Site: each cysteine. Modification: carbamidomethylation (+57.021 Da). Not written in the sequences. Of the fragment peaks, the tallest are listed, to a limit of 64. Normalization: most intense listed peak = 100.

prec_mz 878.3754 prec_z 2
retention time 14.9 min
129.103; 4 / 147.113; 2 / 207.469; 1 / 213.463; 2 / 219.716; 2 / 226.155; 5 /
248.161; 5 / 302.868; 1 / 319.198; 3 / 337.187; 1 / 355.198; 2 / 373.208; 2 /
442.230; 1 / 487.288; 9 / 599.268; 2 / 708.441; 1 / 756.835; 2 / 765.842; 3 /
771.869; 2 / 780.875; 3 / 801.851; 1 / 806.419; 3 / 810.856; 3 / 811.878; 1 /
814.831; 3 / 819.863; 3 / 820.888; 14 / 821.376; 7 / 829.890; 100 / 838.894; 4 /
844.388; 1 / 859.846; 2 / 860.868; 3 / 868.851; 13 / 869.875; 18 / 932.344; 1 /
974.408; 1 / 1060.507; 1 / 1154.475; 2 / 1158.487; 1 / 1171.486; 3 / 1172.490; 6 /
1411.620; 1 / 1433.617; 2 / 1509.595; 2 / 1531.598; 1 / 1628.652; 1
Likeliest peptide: KPEEDSSSNQS[+79.9663]PAATK (high, 95%)
Mods: phosphorylation on S11
Matched intensity: 15%
Backbone bonds with an ion: 8 of 15
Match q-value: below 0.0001
Protein: Reticulon-1 (RTN1, Q16799)
Observed mass: 1754.736 Da
Fragment annotation:
mz,ion
147.11,y1
248.16,y2
319.20,y3
487.29,y5
226.16,b2
355.20,b3
599.27,b5
974.41,b9
129.10,y1-H2O
373.21,y4-NH3
337.19,b3-H2O
1171.49,b11-H3PO4

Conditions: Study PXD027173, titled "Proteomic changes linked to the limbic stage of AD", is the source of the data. The biological source of the sample is Homo sapiens. Cryostat sections lysed in SDS/DTT, alkylated, ethanol precipitated; lysines chemically acetylated with NAS-d3 for global/acetylome, or Fe(III)-IMAC phosphopeptide enrichment; tryptic digestion; nanoLC C18 on Q Exactive HF-X, top20 or top15 DDA. Conditions of this sample: material: brain tissue, entorhinal cortex; clinical group: Alzheimer's disease (Braak stage III-IV); extract: Fe(III)-IMAC phosphopeptide enrichment. The proteins were cleaved with trypsin. The fragments were produced by HCD.